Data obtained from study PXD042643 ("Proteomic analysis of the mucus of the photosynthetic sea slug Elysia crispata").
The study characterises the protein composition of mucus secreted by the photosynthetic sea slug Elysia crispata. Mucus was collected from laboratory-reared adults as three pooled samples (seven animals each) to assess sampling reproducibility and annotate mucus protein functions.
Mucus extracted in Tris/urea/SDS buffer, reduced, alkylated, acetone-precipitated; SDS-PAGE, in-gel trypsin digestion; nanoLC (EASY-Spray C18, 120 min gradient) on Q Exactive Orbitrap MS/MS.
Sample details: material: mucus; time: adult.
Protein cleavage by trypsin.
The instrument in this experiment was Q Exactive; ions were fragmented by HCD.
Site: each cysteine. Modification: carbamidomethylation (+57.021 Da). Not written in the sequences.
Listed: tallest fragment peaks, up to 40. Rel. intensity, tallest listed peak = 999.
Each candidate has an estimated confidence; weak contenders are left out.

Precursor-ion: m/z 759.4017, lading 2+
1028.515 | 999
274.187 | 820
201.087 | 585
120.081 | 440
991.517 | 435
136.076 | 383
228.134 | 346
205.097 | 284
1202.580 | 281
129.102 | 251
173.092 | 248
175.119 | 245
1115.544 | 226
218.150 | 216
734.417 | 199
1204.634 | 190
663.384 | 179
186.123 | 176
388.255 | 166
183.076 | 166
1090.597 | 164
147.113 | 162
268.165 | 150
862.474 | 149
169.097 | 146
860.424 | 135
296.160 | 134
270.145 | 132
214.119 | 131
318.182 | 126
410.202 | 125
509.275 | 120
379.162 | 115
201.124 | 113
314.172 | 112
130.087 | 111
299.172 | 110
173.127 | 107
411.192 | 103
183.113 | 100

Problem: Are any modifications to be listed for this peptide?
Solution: No modification to report.

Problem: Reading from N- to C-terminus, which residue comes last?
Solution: K (lysine).

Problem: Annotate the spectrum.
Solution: 120.081 (F immonium), 129.102 (y(1)-H2O), 130.087 (y(1)-NH3), 147.113 (y(1)), 173.092 (a(2)), 183.076 (b(2)-H2O), 186.123 (internal NV-CO), 201.087 (b(2)), 201.124 (y(2)-NH3), 214.119 (internal NV), 218.150 (y(2)), 228.134 (internal IN), 296.160 (b(3)-H2O), 299.172 (internal AIN), 314.172 (b(3)), 388.255 (y(4)), 410.202 (b(4)-H2O), 411.192 (b(4)-NH3), 509.275 (b(5)-H2O), 663.384 (y(6)), 734.417 (y(7)), 862.474 (y(8)), 991.517 (y(9)), 1090.597 (y(10)), 1204.634 (y(11))

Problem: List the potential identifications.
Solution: EAINVEQAFQAVAK
Assignment confidence: 99%
Not ruled out: none

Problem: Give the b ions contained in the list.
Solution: b2 and b3.

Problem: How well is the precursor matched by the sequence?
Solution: Calc. m/z 759.4016, error +0.2 ppm.

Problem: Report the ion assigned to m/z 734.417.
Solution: That peak, m/z 734.417, is y(7): the last 7 residues (AFQAVAK), charge 1+.

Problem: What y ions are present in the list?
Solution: y1, y2, y4, y6, y7, y8, y9, y10 and y11.